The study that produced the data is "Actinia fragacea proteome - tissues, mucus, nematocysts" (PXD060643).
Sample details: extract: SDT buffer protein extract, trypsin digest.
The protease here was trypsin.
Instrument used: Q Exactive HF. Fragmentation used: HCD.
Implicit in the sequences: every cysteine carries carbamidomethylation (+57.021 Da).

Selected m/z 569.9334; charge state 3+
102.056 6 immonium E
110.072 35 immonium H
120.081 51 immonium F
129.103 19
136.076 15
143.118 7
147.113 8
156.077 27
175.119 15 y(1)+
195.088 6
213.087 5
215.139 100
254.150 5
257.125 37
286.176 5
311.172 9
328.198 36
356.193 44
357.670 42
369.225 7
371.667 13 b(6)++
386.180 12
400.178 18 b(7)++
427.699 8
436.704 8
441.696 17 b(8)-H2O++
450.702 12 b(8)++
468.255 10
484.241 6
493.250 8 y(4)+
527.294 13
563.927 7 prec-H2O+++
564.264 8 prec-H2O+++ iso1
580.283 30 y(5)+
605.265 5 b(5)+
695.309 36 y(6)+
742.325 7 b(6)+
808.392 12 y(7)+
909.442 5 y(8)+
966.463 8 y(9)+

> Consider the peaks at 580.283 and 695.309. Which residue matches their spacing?
The distance between the peaks is 115.026, which fits the residue mass of aspartate (D), 115.027.

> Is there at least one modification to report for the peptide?
No, none to report.

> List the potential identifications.
1. FDREGHGTIDSGNFR [firm, 99%]

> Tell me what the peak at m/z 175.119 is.
Assignment for m/z 175.119: y(1)+, i.e. the last residue (R), charge 1+.

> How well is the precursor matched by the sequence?
From the calculated m/z, 569.9326, an error of +1.3 ppm follows.